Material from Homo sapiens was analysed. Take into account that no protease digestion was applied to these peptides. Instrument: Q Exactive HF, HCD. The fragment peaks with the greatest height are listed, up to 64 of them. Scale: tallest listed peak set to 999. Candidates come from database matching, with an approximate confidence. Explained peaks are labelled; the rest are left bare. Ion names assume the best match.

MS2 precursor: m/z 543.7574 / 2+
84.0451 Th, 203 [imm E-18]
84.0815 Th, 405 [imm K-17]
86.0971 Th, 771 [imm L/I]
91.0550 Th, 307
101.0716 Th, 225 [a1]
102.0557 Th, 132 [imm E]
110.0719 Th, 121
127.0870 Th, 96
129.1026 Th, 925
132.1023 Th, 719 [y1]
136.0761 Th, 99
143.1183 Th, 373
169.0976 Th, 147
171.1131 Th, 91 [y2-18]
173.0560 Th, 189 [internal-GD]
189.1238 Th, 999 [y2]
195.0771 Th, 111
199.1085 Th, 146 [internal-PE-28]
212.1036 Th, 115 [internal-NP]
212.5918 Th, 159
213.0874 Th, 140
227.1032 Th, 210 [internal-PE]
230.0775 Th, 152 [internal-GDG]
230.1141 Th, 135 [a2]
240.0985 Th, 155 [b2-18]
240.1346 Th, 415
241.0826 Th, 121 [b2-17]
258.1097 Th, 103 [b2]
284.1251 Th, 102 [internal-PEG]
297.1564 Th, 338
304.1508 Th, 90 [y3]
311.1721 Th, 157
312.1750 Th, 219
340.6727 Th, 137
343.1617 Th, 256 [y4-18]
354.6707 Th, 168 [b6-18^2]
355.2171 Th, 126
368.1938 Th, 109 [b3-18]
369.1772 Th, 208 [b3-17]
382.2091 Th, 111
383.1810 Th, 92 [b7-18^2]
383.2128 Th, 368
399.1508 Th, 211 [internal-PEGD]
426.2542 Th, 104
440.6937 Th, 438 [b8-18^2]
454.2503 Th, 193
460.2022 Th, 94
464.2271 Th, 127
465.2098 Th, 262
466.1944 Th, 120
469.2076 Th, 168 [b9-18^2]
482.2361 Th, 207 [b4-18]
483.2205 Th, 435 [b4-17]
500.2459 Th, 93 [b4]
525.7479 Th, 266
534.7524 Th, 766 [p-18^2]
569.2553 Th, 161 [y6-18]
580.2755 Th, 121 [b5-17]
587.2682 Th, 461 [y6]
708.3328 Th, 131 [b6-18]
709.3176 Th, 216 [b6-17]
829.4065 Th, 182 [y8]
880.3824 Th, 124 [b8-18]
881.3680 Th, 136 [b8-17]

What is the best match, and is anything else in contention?
QEKNPEGDGL, probability 99%